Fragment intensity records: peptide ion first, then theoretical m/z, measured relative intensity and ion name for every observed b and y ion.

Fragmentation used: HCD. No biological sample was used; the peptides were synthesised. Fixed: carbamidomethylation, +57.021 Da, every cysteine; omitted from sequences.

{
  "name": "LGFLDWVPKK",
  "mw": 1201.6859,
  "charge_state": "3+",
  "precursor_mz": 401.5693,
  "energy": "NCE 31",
  "peak_list": {"147.113": [100, "y1"], "171.113": [95, "b2"], "186.634": [30, "y3 2+"], "275.208": [115, "y2"], "318.181": [75, "b3"], "372.261": [1000, "y3"], "386.721": [32, "y6 2+"], "443.263": [81, "y7 2+"], "471.329": [127, "y4"], "516.797": [21, "y8 2+"], "545.308": [34, "y9 2+"], "546.292": [68, "b5"], "657.408": [110, "y5"], "772.435": [321, "y6"], "885.519": [166, "y7"]}
}

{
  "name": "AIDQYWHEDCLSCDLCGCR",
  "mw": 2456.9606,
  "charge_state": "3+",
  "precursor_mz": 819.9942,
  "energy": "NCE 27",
  "peak_list": {"175.119": [106, "y1"], "185.128": [418, "b2"], "276.604": [37, "y4 2+"], "300.155": [144, "b3"], "333.147": [16, "y5 2+"], "335.150": [54, "y2"], "392.171": [444, "y3"], "428.214": [91, "b4"], "470.675": [181, "y7 2+"], "514.191": [154, "y8 2+"], "552.202": [747, "y4"], "570.733": [44, "y9 2+"], "579.746": [48, "b9 2+"], "591.277": [92, "b5"], "650.749": [47, "y10 2+"], "659.761": [186, "b10 2+"], "665.286": [495, "y5"], "716.304": [40, "b11 2+"], "759.820": [120, "b12 2+"], "777.357": [47, "b6"], "780.313": [639, "y6"], "841.313": [228, "y13 2+"], "897.348": [105, "b14 2+"], "914.416": [51, "b7"], "934.353": [212, "y14 2+"], "940.343": [721, "y7"], "1015.884": [205, "y15 2+"], "1027.375": [1000, "y8"], "1062.416": [17, "b17 2+"], "1079.914": [84, "y16 2+"], "1137.427": [866, "y17 2+"], "1140.459": [136, "y9"], "1142.432": [45, "b18 2+"], "1158.485": [165, "b9"], "1300.490": [69, "y10"], "1318.516": [322, "b10"], "1415.517": [53, "y11"], "1431.600": [147, "b11"], "1518.632": [51, "b12"], "1544.560": [43, "y12"], "1681.619": [27, "y13"]}
}

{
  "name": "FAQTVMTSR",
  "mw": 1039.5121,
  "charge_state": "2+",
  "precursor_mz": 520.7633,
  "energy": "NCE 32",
  "peak_list": {"175.119": [86, "y1"], "219.113": [336, "b2"], "247.623": [11, "y4 2+"], "262.151": [94, "y2"], "297.157": [20, "y5 2+"], "347.171": [138, "b3"], "363.199": [315, "y3"], "411.711": [36, "y7 2+"], "448.219": [54, "b4"], "494.239": [723, "y4"], "547.287": [14, "b5"], "593.308": [505, "y5"], "694.355": [1000, "y6"], "822.414": [589, "y7"], "893.451": [238, "y8"]}
}

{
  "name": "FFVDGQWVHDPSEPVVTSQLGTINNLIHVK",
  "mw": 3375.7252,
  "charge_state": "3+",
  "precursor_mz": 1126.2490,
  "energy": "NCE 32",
  "peak_list": {"147.113": [115, "y1"], "246.181": [136, "y2"], "295.144": [377, "b2"], "383.240": [506, "y3"], "394.213": [64, "b3"], "496.324": [163, "y4"], "509.239": [86, "b4"], "526.317": [36, "y9 2+"], "609.408": [49, "y5"], "611.369": [78, "y11 2+"], "694.320": [91, "b6"], "718.915": [43, "y13 2+"], "723.451": [39, "y6"], "769.438": [110, "y14 2+"], "772.844": [112, "b13 2+"], "818.973": [68, "y15 2+"], "821.370": [372, "b14 2+"], "837.494": [250, "y7"], "870.904": [269, "b15 2+"], "880.399": [79, "b7"], "917.033": [104, "y17 2+"], "920.439": [153, "b16 2+"], "950.578": [141, "y8"], "970.963": [67, "b17 2+"], "979.467": [121, "b8"], "1014.479": [51, "b18 2+"], "1051.626": [222, "y9"], "1073.597": [88, "y20 2+"], "1108.647": [1000, "y10"], "1116.526": [130, "b9"], "1199.640": [92, "y22 2+"], "1221.731": [427, "y11"], "1231.553": [321, "b10"], "1249.174": [51, "y23 2+"], "1342.214": [63, "y24 2+"], "1349.790": [98, "y12"], "1415.638": [70, "b12"], "1436.822": [213, "y13"], "1537.870": [214, "y14"], "1544.680": [444, "b13"], "1636.938": [61, "y15"], "1740.802": [113, "b15"], "1839.870": [72, "b16"]}
}

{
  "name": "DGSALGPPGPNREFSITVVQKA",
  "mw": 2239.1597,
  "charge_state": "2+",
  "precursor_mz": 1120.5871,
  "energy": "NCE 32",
  "peak_list": {"218.150": [1000, "y2"], "260.088": [182, "b3"], "331.125": [263, "b4"], "346.208": [372, "y3"], "444.209": [159, "b5"], "445.277": [409, "y4"], "501.230": [133, "b6"], "544.345": [107, "y5"], "624.802": [54, "b13 2+"], "645.393": [132, "y6"], "698.336": [182, "b14 2+"], "741.852": [263, "b15 2+"], "798.394": [102, "b16 2+"], "848.918": [248, "b17 2+"], "870.476": [320, "y16 2+"], "898.452": [96, "b18 2+"], "898.986": [150, "y17 2+"], "955.528": [67, "y18 2+"], "1063.074": [177, "y21 2+"], "1248.597": [67, "b13"], "1395.665": [88, "b14"]}
}

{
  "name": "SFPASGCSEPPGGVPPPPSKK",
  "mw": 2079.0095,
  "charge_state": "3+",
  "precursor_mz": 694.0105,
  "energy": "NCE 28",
  "peak_list": {"147.113": [40, "y1"], "235.108": [159, "b2"], "327.203": [39, "y6 2+"], "332.160": [28, "b3"], "375.729": [1000, "y7 2+"], "459.293": [12, "y4"], "490.230": [11, "b5"], "530.811": [21, "y11 2+"], "556.345": [87, "y5"], "579.338": [383, "y12 2+"], "653.398": [141, "y6"], "687.375": [15, "y14 2+"], "750.451": [716, "y7"], "767.390": [14, "y15 2+"], "795.901": [79, "y16 2+"], "839.417": [95, "y17 2+"], "874.935": [109, "y18 2+"], "923.462": [635, "y19 2+"], "963.562": [28, "y10"], "1060.615": [45, "y11"], "1157.668": [110, "y12"], "1231.505": [14, "b13"]}
}

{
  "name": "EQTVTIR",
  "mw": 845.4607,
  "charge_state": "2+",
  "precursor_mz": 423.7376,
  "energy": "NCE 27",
  "peak_list": {"175.119": [172, "y1"], "258.108": [74, "b2"], "288.203": [152, "y2"], "359.156": [8, "b3"], "389.251": [1000, "y3"], "488.319": [323, "y4"], "589.367": [816, "y5"], "717.425": [16, "y6"]}
}

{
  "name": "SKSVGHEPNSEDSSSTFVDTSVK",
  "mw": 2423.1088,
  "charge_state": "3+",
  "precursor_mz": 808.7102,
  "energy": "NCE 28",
  "peak_list": {"147.113": [233, "y1"], "216.134": [731, "b2"], "246.181": [106, "y2"], "303.166": [138, "b3"], "333.213": [124, "y3"], "402.235": [124, "b4"], "434.261": [599, "y4"], "468.730": [94, "b9 2+"], "512.246": [150, "b10 2+"], "549.288": [737, "y5"], "576.768": [340, "b11 2+"], "596.315": [382, "b6"], "634.281": [858, "b12 2+"], "648.356": [936, "y6"], "677.797": [448, "b13 2+"], "721.313": [338, "b14 2+"], "725.358": [887, "b7"], "764.829": [105, "b15 2+"], "795.425": [930, "y7"], "815.353": [136, "b16 2+"], "850.386": [348, "y16 2+"], "896.472": [1000, "y8"], "936.453": [226, "b9"], "983.504": [984, "y9"], "1011.948": [161, "y19 2+"], "1061.482": [77, "y20 2+"], "1070.536": [739, "y10"], "1104.998": [149, "y21 2+"], "1157.568": [534, "y11"], "1267.555": [159, "b12"], "1272.595": [707, "y12"], "1354.587": [102, "b13"], "1401.638": [89, "y13"], "1699.766": [89, "y16"]}
}

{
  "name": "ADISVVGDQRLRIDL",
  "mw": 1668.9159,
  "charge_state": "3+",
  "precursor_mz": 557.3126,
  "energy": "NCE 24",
  "peak_list": {"132.102": [49, "y1"], "187.071": [85, "b2"], "247.129": [8, "y2"], "300.155": [65, "b3"], "387.187": [38, "b4"], "457.283": [61, "y7 2+"], "486.256": [25, "b5"], "514.796": [12, "y8 2+"], "543.307": [179, "y9 2+"], "585.324": [7, "b6"], "592.841": [381, "y10 2+"], "642.375": [325, "y11 2+"], "685.891": [1000, "y12 2+"], "742.433": [343, "y13 2+"], "769.918": [15, "b14 2+"], "799.947": [79, "y14 2+"]}
}